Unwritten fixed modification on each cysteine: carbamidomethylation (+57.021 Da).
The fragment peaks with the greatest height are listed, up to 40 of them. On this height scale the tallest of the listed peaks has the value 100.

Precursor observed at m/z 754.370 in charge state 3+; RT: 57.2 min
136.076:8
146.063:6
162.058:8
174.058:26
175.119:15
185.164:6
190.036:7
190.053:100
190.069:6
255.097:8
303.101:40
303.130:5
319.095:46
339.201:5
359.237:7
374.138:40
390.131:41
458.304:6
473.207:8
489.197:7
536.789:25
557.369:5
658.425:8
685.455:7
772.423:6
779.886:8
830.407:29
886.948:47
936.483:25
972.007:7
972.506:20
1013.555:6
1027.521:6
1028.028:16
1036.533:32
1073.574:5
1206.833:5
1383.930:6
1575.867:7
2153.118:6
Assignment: [+42.0106]-M[+15.9949]EAVLTEELDEEEQLLRR
Match confidence: 99%
Share of listed intensity explained: 64%
Bonds covered: 9 of 17
Source protein: Deubiquitinase OTUD6B (OTUD6B, Q8N6M0)
Location: 1-18
Neutral mass: 2260.088 Da
Stretches of unproven order: E7-D10, Q14-R17
Assignments: 162.058 [a1], 175.119 [y1], 190.053 [b1], 255.097 [b2-CH4SO], 319.095 [b2], 390.131 [b3], 489.197 [b4], 536.789 [y8++], 685.455 [y5], 779.886 [y12++], 830.407 [y13++], 886.948 [y14++], 936.483 [y15++], 972.007 [y16++], 1027.521 [y17-H2O++], 1028.028 [y17-NH3++], 1036.533 [y17++]

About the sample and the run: Sample origin: Homo sapiens. The enzyme used for digestion was trypsin. Ions fragmented via HCD.